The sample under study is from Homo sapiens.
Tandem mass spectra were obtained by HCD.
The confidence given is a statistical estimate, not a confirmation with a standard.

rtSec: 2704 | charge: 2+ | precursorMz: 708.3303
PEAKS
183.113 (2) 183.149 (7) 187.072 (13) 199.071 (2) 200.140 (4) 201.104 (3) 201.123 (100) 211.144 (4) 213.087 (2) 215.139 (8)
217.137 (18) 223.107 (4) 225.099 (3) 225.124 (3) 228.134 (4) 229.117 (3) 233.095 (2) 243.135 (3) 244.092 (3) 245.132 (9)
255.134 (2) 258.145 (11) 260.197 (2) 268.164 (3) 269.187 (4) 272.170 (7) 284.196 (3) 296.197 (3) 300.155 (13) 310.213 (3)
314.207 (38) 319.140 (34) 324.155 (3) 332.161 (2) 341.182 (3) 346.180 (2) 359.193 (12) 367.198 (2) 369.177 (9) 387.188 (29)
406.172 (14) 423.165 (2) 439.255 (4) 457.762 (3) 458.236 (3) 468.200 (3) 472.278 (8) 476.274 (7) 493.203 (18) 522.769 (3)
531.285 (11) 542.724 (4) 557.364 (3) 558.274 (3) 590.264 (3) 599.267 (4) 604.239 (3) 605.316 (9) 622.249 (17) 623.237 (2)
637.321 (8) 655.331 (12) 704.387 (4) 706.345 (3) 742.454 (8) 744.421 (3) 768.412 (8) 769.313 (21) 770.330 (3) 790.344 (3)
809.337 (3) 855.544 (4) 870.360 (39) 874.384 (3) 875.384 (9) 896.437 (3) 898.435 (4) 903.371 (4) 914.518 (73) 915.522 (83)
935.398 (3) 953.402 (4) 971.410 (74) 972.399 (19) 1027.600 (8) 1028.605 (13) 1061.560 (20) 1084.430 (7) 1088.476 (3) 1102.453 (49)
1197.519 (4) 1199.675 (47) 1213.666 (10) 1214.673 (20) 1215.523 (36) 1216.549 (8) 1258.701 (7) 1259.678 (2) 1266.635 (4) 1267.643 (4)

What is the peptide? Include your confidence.
1) SILMTTFESSHY: confident, 99%

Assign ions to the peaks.
ion	m/z
b2-H2O+	183.11
b2+	201.12
internal LM-CO	217.14
internal SH	225.10
internal MT	233.10
internal LM	245.13
b3-H2O+	296.20
b3+	314.21
y2+	319.14
internal LMT	346.18
y3+	406.17
y4+	493.20
y9-H2O++	542.72
y10-H2O++	599.27
y5-H2O+	604.24
y5+	622.25
y6+	769.31
y7+	870.36
y8-H2O+	953.40
y8+	971.41
y9-H2O+	1084.43
y9+	1102.45
y10-H2O+	1197.52

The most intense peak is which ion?
m/z 201.123 is assigned as b2+, that is, the first 2 residues (SI), charge 1+.

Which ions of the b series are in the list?
b2 and b3.